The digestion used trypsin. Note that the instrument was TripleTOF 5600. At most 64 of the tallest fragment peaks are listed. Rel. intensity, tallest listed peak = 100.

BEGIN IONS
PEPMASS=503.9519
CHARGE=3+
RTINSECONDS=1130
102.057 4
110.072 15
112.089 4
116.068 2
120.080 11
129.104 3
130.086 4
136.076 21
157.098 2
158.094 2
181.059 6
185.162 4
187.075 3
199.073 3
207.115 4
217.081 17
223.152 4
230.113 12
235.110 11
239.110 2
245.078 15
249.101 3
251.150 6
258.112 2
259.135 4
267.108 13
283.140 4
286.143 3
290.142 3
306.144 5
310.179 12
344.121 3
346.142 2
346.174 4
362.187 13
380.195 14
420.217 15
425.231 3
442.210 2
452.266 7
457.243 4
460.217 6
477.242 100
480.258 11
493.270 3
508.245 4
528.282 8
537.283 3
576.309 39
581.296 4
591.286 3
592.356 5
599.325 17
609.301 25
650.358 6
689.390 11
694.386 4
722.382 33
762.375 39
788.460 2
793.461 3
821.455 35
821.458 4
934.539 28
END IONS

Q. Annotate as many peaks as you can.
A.
mz,ion
420.217,y4
477.242,y5 +G
576.309,y6 +V
689.390,y7 +L
788.460,y8 +V
230.113,b2 +TQ
480.258,b4 +IH
609.301,b5 +E
722.382,b6 +I
821.455,b7 +V
934.539,b8 +L
158.094,y1-NH3
346.174,y3-NH3
460.217,y5-NH3
591.286,b5-H2O
694.386,a6
129.104,VG-CO internal
157.098,VG internal
251.150,IH internal
267.108,HE internal
380.195,IHE internal
110.072,H immonium

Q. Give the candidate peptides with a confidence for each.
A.
#1 TQIHEIVLVGGSTR	99%

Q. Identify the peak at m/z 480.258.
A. The ion observed at m/z 480.258 is b4. It represents the first 4 residues (TQIH), charge 1+.